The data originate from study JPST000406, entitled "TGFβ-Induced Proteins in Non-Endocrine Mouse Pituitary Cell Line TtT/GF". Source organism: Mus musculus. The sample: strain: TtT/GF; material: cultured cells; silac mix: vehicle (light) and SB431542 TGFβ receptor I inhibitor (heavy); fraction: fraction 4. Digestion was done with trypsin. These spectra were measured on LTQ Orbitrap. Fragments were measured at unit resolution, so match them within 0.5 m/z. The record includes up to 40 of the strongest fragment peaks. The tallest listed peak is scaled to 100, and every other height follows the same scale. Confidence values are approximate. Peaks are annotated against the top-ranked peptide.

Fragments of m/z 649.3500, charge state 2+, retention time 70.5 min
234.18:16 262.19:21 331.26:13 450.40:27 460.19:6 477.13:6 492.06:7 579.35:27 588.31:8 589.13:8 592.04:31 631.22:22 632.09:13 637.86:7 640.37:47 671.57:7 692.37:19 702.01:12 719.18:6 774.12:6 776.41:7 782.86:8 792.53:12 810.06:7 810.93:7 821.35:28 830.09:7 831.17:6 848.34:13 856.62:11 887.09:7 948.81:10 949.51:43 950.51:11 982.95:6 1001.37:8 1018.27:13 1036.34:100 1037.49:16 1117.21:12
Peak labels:
y4 450.40
y5 579.35
y6 692.37
y7 821.35
y9 949.51
y10 1036.34
y11++ 592.04
b5 477.13
b7 719.18
b8 848.34
b10 1018.27
b3-H2O 331.26
b5-NH3 460.19
b6-H2O 588.31
b10-NH3 1001.37
a2 234.18
b2 or y2-H2O 262.19
precursor-H2O++ 640.37
y9 isotope 950.51
y10 isotope 1037.49
Sequences that fit:
1. NFSGAELEGLVR[+6.0201], 99%
Precursor error: +6.5 ppm
Share of listed intensity explained: 72%
Bonds covered: 8 of 11
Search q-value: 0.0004
Measured neutral mass: 1296.685 Da
Order taken from the database: G4-A5, G9-L10, V11-R12